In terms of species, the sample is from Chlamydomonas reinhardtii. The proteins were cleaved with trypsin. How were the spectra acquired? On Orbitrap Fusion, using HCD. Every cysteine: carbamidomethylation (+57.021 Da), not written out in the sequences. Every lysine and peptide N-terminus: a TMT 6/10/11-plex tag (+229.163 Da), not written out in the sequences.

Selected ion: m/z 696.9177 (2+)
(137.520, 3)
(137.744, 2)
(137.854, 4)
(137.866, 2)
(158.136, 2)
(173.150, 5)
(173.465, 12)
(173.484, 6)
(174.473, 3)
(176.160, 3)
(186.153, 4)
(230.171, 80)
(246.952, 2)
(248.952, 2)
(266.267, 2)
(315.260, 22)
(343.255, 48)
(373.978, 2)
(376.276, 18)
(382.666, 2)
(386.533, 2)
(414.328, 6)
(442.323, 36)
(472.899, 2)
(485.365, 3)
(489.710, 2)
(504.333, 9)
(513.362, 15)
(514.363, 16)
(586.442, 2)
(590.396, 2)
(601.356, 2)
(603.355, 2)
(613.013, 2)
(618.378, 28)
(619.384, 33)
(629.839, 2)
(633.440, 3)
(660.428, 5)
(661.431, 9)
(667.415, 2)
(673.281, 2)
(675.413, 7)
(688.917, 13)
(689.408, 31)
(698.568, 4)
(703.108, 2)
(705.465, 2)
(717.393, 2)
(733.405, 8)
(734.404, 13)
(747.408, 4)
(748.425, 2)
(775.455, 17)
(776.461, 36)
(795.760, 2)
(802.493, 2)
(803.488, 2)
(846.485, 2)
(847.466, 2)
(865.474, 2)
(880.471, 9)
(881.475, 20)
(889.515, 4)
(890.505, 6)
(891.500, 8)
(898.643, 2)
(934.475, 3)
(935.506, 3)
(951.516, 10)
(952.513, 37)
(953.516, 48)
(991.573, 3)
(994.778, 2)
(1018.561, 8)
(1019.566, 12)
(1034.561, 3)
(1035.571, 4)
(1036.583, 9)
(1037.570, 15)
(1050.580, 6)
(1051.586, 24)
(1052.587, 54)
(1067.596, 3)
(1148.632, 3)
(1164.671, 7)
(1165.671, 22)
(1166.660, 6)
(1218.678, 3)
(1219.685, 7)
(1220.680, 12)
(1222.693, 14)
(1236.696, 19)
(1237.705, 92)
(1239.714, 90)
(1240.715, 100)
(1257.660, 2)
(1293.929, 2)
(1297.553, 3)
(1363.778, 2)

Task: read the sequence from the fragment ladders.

For the precursor at m/z 696.9177 in charge state 2+, the neutral mass is 1391.821 Da.

With water plus a proton (19.018) as the starting point, the y ladder from the C-terminus reads:
y1 376.276: +357.258 = K(+229.16)
y2 504.333: +128.057 = Q
y3 618.378: +114.045 = N
y4 733.405: +115.027 = D
y5 880.471: +147.066 = F
y6 951.516: +71.045 = A
y7 1050.580: +99.064 = V
Interval from the last y ion to the full peptide (MH+): 342.25 = L/I with the terminal +229.16

b series | from N-terminus | start H+ (1.007):
b1 343.255: +342.248 = L/I with the terminal +229.16
b2 442.323: +99.068 = V
b3 513.362: +71.039 = A
b4 660.428: +147.066 = F
b5 775.455: +115.027 = D
(MH+ - H2O) less the final b ion: 599.36 = a gap (residues unknown)

The spectrum is assigned to LVAFDNQK, calculated mass 1391.818 Da. Note that the steps do not separate L from I.

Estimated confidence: confident, 99%
Peak annotations: y1 376.276, y2 504.333, y3 618.378, y4 733.405, y5 880.471, y6 951.516, y7 1050.580, b1 343.255, b2 442.323, b3 513.362, b4 660.428, b5 775.455, y3-17 601.356, y6-17 934.475, a1 315.260, a2 414.328, a3 485.365, intact tag 230.171